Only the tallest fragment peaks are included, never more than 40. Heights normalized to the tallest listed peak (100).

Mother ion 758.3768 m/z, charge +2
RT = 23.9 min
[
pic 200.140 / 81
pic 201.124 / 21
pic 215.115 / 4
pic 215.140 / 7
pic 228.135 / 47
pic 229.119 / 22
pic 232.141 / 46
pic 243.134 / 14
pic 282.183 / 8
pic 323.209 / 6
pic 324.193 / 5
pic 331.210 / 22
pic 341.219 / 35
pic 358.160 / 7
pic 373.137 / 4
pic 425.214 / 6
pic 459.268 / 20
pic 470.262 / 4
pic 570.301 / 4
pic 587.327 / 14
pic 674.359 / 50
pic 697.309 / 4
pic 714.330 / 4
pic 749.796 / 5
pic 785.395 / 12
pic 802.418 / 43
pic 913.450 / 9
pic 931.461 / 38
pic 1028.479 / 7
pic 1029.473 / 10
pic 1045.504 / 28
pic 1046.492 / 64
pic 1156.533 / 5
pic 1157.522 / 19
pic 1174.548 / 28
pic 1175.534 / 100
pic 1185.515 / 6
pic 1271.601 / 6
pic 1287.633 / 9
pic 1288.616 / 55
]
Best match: NLLEN(+0.98)EQSQQVGR, probability 99%
Monoisotopic mass: 1514.7325 Da
Intensity explained: 83%
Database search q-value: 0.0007
Protein: Apolipophorin isoform X1 (LOC113521068, A0A6J1X726)
Residues whose order the peaks leave open: N1-L2, G12-R13
Annotation:
232.141: y2+
331.210: y3+
459.268: y4+
587.327: y5+
674.359: y6+
802.418: y7+
931.461: y8+
1046.492: y9+
1175.534: y10+
1288.616: y11+
228.135: b2+
341.219: b3+
470.262: b4+
714.330: b6+
215.115: y2-NH3+
570.301: y5-NH3+
785.395: y7-NH3+
913.450: y8-H2O+
1028.479: y9-H2O+
1157.522: y10-H2O+
1271.601: y11-NH3+
323.209: b3-H2O+
324.193: b3-NH3+
697.309: b6-NH3+
200.140: a2+
215.140: internal LE-CO
243.134: internal LE
358.160: internal LEN(+0.98)
373.137: internal N(+0.98)EQ

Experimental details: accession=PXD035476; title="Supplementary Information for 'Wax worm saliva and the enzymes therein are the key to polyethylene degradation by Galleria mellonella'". Organism(s): Galleria mellonella. Digested with trypsin. Instrument: Q Exactive HF.